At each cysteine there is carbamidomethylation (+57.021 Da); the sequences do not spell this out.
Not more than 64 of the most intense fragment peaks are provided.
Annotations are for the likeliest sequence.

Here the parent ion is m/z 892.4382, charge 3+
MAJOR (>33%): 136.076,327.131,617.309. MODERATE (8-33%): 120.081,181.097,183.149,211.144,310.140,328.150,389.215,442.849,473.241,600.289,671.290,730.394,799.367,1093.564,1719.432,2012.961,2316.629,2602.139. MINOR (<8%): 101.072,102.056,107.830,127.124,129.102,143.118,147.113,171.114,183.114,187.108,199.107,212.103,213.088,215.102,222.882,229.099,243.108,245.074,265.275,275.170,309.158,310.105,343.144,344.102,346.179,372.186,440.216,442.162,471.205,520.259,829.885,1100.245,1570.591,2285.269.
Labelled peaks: 101.07: immonium Q; 102.06: immonium E; 120.08: immonium F; 129.10: y1-18; 136.08: immonium Y; 147.11: y1; 171.11: internal-PT-28; 181.10: internal-PT-18; 183.15: internal-PL-28; 187.11: a2; 199.11: internal-PT; 211.14: internal-PL; 212.10: internal-PN; 213.09: internal-DP; 215.10: b2; 229.10: internal-PM; 243.11: internal-NQ; 275.17: y2; 309.16: y5^2; 310.14: internal-EPT-18; 327.13: internal-DPN; 328.15: internal-EPT; 343.14: internal-PMN; 372.19: y3-17; 389.22: y3; 440.22: internal-PNDL; 471.21: internal-PMNQ; 473.24: internal-PLFD; 520.26: y4; 617.31: y5; 671.29: b6; 730.39: y6; 1093.56: y9
Plausible peptides:
  VDEPTEPLFDPNDLYSLLPMNQK - good, 90%
Chemical formula: C120H183N27O40S
Mass error: +3.4 ppm
Backbone bonds with an ion: 9 of 22
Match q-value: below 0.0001
Residues the ladder does not order: V1-D2, E3-E6, P7-L14, Y15-L17

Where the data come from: The proteins were cleaved with trypsin. Mass spectrometer used: Q Exactive.